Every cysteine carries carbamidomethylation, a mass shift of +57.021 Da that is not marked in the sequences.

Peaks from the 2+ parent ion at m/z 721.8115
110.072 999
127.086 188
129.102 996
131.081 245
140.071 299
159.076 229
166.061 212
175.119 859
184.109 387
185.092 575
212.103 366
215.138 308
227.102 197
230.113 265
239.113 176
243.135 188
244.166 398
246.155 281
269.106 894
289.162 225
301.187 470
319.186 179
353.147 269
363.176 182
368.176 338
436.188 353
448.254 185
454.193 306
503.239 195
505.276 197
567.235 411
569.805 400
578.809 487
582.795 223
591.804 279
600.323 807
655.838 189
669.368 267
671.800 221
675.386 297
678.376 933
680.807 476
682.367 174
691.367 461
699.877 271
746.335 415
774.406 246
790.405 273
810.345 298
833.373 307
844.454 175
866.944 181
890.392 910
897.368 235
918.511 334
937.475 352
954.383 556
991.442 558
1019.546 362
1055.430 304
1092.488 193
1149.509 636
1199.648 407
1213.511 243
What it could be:
#1 QTGTTGSGWMM[Oxidation]NR (likely, 75%)
#2 QTGTTGSGWM[Oxidation]MNR (unlikely, 25%)
Too few site-determining ions to place the modification firmly.
Source protein: Ras GTPase-activating-like protein IQGAP1 (DPMN_106592, A0A9D4K591)
Species: Dreissena polymorpha
Peak identities for the leading candidate: y8-CH4SO+ at 890.392, y1+ at 175.119, y11-CH4SO+ at 1149.509, y9-CH4SO+ at 991.442, y8+ at 954.383, y4+ at 567.235, b2-H2O+ at 212.103, y7-CH4SO+ at 833.373, y9+ at 1055.430, y6+ at 810.345, b2+ at 230.113, y11+ at 1213.511, y7+ at 897.368, y2+ at 289.162, y4-CH4SO+ at 503.239, y10-CH4SO+ at 1092.488

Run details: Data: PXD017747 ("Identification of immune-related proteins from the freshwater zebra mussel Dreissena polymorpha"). Source species: Dreissena polymorpha. The enzyme used for digestion was trypsin. The measurements were made on Q Exactive HF.